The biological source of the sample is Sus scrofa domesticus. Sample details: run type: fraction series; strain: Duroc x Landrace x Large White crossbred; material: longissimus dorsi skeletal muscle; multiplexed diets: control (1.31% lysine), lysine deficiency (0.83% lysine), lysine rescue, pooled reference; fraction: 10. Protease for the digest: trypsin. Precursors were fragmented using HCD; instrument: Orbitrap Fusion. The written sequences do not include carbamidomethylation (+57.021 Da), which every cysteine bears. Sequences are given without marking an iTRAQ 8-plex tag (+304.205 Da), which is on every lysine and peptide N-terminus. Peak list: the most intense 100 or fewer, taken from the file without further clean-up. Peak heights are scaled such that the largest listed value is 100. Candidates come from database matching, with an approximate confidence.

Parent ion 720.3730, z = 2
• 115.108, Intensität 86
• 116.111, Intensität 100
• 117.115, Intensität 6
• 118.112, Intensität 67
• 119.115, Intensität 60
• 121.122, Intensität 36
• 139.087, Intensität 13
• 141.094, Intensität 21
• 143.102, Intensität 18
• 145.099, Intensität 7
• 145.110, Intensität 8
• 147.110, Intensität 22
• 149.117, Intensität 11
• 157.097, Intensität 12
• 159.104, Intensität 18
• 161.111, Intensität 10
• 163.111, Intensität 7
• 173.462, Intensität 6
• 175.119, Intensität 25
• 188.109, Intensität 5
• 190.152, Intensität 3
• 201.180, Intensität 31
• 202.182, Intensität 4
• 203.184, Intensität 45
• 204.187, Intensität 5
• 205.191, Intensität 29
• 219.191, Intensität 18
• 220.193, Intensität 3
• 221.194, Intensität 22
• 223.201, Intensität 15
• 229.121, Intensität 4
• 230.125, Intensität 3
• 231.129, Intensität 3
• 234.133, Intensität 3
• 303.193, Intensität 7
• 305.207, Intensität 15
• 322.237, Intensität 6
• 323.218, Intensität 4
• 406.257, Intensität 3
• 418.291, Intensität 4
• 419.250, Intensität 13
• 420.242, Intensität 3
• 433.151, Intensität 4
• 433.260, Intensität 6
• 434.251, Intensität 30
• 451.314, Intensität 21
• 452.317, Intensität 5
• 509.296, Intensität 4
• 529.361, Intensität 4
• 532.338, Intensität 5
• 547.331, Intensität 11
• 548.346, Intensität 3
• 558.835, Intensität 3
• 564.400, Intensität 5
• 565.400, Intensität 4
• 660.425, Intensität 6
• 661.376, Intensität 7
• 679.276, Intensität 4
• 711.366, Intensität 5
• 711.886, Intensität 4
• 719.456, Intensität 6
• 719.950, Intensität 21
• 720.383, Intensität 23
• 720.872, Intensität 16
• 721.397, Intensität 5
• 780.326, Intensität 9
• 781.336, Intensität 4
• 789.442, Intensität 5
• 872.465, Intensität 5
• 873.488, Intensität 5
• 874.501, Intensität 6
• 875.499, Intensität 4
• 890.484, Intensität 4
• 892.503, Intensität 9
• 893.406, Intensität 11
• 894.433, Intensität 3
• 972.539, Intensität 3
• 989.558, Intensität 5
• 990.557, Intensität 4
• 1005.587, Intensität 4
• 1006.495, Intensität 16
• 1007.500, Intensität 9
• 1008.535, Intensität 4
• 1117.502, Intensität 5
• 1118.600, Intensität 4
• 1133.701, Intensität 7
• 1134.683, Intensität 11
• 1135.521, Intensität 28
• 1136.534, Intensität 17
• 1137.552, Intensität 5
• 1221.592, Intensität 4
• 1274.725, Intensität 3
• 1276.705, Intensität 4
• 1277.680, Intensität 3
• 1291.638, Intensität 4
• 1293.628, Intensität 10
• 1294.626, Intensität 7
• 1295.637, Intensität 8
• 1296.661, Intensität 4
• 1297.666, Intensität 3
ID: ELLTTQCDR (confidence 99%)
Modified residues: only the fixed ones | Monoisotopic mass: 1438.7393 Da | Mass error: -5.4 ppm | Explained intensity: 40% | Cleavages seen: 5 of 8 | Measured neutral mass: 1438.731 Da | Order taken from the database: T5-D8
What each peak is: 116.111 reporter ion; 115.108 reporter ion; 118.112 reporter ion; 119.115 reporter ion; 121.122 reporter ion; 434.251 b1+; 175.119 y1+; 1006.495 y8+; 893.406 y7+; 547.331 b2+; 780.326 y6+; 1007.500 y8+ M+1; 117.115 reporter ion; 660.425 b3+; 711.366 precursor-H2O++; 433.151 y3-NH3+; 781.336 y6+ M+1; 679.276 y5+; 406.257 a1+